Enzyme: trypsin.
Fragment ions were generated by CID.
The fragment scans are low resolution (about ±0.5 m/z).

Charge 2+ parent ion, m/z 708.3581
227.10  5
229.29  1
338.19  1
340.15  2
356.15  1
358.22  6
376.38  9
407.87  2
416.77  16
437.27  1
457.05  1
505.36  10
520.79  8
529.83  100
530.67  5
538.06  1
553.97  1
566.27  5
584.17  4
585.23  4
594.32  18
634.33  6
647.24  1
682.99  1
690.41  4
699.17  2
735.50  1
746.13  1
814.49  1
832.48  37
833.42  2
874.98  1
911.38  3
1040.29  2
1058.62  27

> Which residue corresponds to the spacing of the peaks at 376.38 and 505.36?
The step is 128.98; glutamate (E) has residue mass 129.04 and matches it.

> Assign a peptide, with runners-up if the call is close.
{"EVEPEPTEEK(+229.16)": "secure, 99%"}

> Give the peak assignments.
y1 376.38
y2 505.36
y3 634.33
y5 832.48
y5++ 416.77
y7 1058.62
y7++ 529.83
y8++ 594.32
b3 358.22
b5 584.17
b8 911.38
b9 1040.29
y8-H2O++ 585.23
b5-H2O 566.27
y5 13C 833.42

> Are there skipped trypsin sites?
Missed sites: 0.

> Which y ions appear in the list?
y1, y2, y3, y5, y7 and y8.

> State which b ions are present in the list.
b3, b5, b8 and b9.

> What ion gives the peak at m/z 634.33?
At m/z 634.33 the ion is y3, which denotes the last 3 residues (EEK), charge 1+.